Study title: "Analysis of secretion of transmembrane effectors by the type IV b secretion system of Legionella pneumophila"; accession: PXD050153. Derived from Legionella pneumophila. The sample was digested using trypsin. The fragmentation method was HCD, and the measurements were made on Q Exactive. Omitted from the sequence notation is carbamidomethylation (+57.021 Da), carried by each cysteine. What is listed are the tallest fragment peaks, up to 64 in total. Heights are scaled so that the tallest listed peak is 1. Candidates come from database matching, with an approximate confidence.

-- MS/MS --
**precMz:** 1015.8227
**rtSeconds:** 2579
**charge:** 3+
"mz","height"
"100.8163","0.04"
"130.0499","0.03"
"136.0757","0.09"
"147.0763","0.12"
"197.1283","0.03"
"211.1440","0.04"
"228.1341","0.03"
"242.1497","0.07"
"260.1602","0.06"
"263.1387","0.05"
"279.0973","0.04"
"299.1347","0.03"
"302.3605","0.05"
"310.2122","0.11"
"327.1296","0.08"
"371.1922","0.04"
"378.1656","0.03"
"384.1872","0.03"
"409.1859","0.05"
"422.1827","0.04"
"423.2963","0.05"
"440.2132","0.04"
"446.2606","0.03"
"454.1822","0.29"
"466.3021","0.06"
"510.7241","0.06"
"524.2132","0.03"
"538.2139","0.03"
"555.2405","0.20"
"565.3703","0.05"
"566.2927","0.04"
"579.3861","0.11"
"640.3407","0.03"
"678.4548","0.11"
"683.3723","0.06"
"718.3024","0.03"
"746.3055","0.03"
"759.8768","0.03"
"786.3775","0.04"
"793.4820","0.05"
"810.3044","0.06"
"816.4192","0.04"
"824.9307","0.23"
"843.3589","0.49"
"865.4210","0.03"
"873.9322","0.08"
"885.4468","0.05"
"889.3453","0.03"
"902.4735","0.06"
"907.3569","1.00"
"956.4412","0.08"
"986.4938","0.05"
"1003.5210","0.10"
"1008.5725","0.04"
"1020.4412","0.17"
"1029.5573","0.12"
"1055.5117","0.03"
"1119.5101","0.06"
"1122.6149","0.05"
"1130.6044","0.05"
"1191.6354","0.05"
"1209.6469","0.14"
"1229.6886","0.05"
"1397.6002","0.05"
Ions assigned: {"imm Y": 136.0757, "int. PV": 197.1283, "b2": 211.1440, "int. NI": 228.1341, "int. YV": 263.1387, "int. DY": 279.0973, "int. NSP": 299.1347, "b3": 310.2122, "int. PDN": 327.1296, "int. GVVD": 371.1922, "int. DYV": 378.1656, "y3": 409.1859, "y8-CH4SO^2": 422.1827, "b4": 423.2963, "int. PDNI": 440.2132, "y8^2": 454.1822, "int. PVIGV": 466.3021, "y9^2": 510.7241, "y4": 524.2132, "int. PDNID": 555.2405, "int. PVIGVV": 565.3703, "b6": 579.3861, "b7": 678.4548, "int. PDNIDY": 718.3024, "y7-CH4SO": 746.3055, "b8": 793.4820, "y7": 810.3044, "y8-CH4SO": 843.3589, "y8-H2O": 889.3453, "y8": 907.3569, "y9-CH4SO": 956.4412, "b10": 1008.5725, "y9": 1020.4412, "y10-CH4SO": 1055.5117, "y10": 1119.5101, "b11": 1122.6149, "b12-H2O": 1191.6354, "b12": 1209.6469, "y12": 1397.6002}
Likeliest peptide: IPVIGVVDTNNSPDNIDYVIPGNDDSM[+15.9949]R
Confidence in the match: 99%
Alternative assignments: n/a
Elemental formula: C129H205N35O48S; Precursor error: +2.2 ppm; Intensity explained: 73%; Backbone bonds with an ion: 16 of 27; Protein match: Small ribosomal subunit protein uS2 (rpsB, Q5ZUS8); Residues: 181-208